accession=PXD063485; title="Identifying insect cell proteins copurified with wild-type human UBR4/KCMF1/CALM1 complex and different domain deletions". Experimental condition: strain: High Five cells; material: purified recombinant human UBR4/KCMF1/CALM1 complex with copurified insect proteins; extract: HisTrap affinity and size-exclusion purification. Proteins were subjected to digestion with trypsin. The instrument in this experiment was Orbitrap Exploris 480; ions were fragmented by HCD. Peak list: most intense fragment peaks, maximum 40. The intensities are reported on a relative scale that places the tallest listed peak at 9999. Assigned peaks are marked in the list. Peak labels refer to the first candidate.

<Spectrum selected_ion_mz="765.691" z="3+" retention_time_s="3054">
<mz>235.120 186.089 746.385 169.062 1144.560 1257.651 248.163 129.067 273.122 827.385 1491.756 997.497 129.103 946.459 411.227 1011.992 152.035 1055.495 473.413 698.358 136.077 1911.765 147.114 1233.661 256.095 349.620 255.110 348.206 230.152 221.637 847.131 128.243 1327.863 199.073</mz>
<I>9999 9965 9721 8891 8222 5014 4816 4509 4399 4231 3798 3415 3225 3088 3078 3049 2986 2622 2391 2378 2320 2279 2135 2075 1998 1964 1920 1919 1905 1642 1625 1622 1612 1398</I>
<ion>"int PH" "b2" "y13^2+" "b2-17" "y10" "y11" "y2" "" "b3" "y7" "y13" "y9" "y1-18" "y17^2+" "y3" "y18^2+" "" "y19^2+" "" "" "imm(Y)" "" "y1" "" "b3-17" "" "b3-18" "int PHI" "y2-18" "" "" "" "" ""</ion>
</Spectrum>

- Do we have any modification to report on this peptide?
  No, nothing to report.

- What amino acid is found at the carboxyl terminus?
  K, lysine.

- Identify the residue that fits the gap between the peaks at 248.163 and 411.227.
  The spacing comes out at 163.064. That corresponds to tyrosine (Y), residue mass 163.063.

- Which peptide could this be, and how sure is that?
  GQSMGDLDPHIFAVSEEAYTK (0.99)

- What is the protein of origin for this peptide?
  Unconventional myosin-Va isoform X1 (LOC113499869, A0A7E5W6V9), residues 127 to 147.

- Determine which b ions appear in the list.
  b2 and b3.

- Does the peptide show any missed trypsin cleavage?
  No missed cleavages.

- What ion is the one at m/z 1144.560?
  The identity of the m/z 1144.560 peak is y10: the last 10 residues (FAVSEEAYTK), charge 1+.